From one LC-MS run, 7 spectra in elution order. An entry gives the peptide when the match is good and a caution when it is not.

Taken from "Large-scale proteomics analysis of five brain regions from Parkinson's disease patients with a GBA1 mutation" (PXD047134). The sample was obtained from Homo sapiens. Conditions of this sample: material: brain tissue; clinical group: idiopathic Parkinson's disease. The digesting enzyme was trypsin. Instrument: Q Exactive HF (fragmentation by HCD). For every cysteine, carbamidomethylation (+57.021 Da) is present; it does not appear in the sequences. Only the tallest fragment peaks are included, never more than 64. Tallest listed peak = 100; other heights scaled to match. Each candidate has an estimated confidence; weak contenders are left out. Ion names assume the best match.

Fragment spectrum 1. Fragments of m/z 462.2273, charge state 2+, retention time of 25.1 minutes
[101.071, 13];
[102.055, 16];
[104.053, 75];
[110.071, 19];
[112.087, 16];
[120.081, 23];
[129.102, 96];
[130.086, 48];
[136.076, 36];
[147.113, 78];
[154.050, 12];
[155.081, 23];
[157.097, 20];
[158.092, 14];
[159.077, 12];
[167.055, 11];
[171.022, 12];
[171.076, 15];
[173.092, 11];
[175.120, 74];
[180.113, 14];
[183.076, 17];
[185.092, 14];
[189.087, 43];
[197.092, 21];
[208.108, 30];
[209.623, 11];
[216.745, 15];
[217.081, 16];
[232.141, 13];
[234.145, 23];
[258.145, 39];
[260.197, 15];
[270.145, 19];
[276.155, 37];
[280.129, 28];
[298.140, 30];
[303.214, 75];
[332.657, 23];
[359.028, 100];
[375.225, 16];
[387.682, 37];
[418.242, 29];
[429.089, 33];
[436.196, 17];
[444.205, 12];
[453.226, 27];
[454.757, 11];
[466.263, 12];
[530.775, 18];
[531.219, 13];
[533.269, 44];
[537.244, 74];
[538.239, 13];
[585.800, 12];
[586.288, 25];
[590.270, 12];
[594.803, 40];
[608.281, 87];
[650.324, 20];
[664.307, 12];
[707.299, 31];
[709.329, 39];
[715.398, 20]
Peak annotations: no assignments
First choice: not identified

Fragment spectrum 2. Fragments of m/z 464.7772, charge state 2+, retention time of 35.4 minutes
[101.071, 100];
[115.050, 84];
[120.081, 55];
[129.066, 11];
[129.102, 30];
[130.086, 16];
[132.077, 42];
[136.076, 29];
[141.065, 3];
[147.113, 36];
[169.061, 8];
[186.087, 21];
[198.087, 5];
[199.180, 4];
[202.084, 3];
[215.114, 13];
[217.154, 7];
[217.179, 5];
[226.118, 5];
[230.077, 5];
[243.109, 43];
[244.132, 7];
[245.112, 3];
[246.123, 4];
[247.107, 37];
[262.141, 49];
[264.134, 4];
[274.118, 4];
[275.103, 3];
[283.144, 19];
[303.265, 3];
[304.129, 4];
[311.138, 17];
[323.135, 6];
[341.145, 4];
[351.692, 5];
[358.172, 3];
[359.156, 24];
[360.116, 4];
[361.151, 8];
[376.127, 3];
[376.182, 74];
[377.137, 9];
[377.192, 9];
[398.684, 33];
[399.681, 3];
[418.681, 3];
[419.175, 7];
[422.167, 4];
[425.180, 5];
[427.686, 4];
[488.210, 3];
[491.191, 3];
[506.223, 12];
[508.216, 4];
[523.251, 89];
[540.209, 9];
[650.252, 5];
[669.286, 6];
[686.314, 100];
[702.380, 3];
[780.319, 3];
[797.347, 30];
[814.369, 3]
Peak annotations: no assignments
First choice: no peptide assigned
Seems to contain ions of: GGQYFNDK, 2+, precursor 464.71. Ions: 115.05 -> b2, 147.11 -> y1, 243.11 -> b3, 262.14 -> y2, 376.18 -> y3, 523.25 -> y4, 686.31 -> y5, 814.37 -> y6

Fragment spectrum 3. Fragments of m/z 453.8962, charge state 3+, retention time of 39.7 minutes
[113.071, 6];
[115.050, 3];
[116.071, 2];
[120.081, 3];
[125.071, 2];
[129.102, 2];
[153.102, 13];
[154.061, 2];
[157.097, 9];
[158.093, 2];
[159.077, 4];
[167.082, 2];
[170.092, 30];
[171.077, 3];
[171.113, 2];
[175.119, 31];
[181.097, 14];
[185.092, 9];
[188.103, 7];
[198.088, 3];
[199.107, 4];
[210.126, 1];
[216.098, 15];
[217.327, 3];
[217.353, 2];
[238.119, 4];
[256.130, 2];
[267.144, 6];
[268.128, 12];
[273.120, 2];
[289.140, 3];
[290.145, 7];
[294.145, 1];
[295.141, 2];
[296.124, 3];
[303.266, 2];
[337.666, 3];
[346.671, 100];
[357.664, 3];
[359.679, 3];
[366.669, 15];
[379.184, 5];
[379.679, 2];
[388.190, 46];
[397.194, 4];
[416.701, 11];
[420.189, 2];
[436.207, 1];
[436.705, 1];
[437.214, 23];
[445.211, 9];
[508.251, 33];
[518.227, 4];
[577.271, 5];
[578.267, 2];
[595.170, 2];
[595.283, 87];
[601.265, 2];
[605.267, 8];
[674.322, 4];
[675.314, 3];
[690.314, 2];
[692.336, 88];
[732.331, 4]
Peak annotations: no assignments
First choice: no reliable match

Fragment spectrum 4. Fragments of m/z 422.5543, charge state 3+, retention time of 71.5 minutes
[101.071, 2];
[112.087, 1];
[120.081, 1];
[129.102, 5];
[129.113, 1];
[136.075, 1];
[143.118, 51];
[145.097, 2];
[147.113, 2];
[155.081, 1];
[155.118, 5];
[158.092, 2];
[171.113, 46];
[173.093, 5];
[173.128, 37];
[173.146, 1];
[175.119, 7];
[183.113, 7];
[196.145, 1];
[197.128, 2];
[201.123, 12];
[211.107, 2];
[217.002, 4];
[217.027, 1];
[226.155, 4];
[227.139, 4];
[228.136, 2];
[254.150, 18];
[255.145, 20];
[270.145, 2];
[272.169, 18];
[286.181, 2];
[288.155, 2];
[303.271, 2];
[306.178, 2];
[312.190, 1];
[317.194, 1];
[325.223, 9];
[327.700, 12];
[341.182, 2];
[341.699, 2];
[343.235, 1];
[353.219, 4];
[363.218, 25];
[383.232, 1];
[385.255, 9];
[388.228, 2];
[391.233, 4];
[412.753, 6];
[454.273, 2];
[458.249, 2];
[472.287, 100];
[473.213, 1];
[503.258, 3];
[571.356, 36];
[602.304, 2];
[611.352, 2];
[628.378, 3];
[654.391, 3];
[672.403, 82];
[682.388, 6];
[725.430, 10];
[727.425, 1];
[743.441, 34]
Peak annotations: no assignments
First choice: no reliable match
Seems to contain ions of: VATVSLPR, 2+, precursor 421.76. Ions: 171.11 -> b2, 175.12 -> y1, 385.26 -> y3, 472.29 -> y4, 571.36 -> y5, 672.40 -> y6, 743.44 -> y7

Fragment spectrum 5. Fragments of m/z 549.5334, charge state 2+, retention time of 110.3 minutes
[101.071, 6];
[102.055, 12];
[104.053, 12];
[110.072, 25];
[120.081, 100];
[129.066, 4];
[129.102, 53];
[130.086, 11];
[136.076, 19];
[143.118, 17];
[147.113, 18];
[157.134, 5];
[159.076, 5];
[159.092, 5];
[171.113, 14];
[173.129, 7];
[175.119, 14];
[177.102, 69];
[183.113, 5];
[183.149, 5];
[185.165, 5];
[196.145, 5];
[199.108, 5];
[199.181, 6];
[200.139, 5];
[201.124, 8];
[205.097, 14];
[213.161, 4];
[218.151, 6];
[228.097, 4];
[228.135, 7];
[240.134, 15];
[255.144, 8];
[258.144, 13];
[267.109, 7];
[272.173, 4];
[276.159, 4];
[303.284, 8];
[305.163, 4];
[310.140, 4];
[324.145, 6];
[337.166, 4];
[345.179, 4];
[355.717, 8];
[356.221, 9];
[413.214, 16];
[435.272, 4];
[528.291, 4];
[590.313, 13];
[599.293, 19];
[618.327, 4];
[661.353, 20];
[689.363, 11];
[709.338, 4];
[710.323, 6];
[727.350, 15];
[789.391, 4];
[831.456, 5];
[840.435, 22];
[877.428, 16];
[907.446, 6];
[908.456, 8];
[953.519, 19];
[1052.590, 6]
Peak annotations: no assignments
First choice: no confident match

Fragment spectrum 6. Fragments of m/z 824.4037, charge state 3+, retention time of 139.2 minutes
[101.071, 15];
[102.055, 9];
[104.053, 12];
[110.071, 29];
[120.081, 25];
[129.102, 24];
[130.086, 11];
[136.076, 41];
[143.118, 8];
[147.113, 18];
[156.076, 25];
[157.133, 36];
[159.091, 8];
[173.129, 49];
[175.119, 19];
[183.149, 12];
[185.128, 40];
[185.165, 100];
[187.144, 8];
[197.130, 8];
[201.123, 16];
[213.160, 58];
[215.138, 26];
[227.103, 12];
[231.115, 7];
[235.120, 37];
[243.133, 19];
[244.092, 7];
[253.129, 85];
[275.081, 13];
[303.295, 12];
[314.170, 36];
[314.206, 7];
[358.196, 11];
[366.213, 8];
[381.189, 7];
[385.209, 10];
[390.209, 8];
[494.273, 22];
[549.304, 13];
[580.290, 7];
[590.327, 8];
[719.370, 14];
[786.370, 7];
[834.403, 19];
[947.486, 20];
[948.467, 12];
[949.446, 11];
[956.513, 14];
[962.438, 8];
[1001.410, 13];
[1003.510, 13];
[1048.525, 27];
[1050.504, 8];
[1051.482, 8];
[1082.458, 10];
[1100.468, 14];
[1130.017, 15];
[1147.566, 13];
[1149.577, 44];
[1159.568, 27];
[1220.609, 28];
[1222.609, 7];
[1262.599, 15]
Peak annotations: no assignments
First choice: no peptide assigned

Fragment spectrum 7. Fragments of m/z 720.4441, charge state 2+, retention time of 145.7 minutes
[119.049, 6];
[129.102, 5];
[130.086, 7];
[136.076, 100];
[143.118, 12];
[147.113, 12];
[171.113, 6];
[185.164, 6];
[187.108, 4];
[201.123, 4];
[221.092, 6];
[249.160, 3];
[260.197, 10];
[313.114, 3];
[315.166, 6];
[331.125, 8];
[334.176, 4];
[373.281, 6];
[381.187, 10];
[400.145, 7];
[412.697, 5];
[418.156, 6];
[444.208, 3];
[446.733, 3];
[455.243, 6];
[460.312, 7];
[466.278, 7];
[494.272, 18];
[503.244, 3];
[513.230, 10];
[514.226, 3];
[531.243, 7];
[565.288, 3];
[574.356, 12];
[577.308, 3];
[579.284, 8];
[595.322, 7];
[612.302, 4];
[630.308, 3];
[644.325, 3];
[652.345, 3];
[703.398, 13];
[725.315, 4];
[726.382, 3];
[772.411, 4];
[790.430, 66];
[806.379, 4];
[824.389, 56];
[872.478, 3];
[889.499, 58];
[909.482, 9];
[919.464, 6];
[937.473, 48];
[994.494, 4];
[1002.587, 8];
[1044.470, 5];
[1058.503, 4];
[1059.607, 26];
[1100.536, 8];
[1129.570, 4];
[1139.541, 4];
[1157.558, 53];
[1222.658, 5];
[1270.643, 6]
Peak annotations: no assignments
First choice: unassigned
Seems to contain ions of: VGSHITGGDIYGIVSENSLIK, 3+, precursor 720.38. Ions: 147.11 -> y1, 260.20 -> y2, 373.28 -> y3, 381.19 -> b4, 460.31 -> y4, 494.27 -> b5, 574.36 -> y5, 595.32 -> b6, 652.35 -> b7, 703.40 -> y6, 790.43 -> y7, 824.39 -> b9, 889.50 -> y8, 937.47 -> b10, 1002.59 -> y9, 1059.61 -> y10, 1100.54 -> b11, 1157.56 -> b12, 1270.64 -> b13